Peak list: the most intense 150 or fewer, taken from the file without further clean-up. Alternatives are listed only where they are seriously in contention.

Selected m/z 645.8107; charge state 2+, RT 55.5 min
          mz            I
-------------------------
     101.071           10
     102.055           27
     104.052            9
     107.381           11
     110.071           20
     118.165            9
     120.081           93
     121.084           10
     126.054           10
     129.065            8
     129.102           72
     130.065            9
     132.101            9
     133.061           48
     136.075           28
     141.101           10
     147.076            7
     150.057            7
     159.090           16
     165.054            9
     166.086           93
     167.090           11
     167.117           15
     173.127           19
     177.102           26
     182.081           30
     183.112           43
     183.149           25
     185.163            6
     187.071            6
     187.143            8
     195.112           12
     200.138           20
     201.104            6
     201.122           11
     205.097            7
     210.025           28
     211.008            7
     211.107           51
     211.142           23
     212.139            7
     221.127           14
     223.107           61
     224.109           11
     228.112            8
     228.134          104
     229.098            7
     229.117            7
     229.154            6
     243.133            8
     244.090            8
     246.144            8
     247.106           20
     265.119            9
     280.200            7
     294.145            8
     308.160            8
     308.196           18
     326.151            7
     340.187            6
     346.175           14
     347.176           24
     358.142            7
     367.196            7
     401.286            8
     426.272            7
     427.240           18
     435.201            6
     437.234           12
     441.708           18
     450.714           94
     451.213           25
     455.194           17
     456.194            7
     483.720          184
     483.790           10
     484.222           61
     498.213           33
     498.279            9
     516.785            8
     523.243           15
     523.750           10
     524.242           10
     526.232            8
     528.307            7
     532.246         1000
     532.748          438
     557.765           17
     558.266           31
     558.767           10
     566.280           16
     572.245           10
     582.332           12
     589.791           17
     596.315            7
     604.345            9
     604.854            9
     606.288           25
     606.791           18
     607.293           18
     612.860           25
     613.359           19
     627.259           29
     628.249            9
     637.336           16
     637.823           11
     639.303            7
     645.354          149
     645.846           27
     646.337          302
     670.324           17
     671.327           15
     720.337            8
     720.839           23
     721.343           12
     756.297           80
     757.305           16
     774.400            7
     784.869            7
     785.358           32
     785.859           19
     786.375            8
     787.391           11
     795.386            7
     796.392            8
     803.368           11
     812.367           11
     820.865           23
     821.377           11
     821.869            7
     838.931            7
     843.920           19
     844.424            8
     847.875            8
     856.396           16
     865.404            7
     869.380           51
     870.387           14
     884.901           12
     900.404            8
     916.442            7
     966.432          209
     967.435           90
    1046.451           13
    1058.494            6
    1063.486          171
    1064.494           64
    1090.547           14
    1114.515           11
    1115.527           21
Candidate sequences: {"LNPPIEEC(cam)RY": "almost certain, 99%"}
PTMs: carbamidomethylation on C8
Elemental formula: C56H87N15O18S
Calculated monoisotopic mass: 1289.6074 Da
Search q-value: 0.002
Protein: Cytoplasmic dynein 1 heavy chain 1 (DYNC1H1, Q14204)
Species: Homo sapiens
Measured neutral mass: 1289.607 Da
Order not shown by the fragments: L1-N2, C8-R9
Annotation:
ion	m/z
imm. E	102.055
imm. Y	136.075
internal PP-CO	167.117
y_1	182.081
internal PI-CO	183.149
internal PP	195.112
a_2	200.138
b_2-NH3	211.107
internal PI	211.142
b_2	228.134
internal IE	243.133
b_3-NH3	308.160
internal PPI	308.196
internal PIE	340.187
y_7^2	483.720
y_7^2 iso1	484.222
y_3	498.213
y_8-H2O^2	523.243
y_8-H2O^2 iso1	523.750
y_8^2	532.246
y_8^2 iso1	532.748
internal PPIEE	566.280
y_4	627.259
y_5	756.297
y_5 iso1	757.305
internal PIEEC(cam)R	785.358
y_6	869.380
y_6 iso1	870.387
y_7	966.432
y_7 iso1	967.435
y_8-NH3	1046.451
y_8	1063.486
y_8 iso1	1064.494

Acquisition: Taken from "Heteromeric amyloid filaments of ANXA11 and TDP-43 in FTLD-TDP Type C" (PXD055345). The sample is from Homo sapiens. The enzyme used for digestion was chymotrypsin. Spectra were recorded on Q Exactive Plus using HCD fragmentation.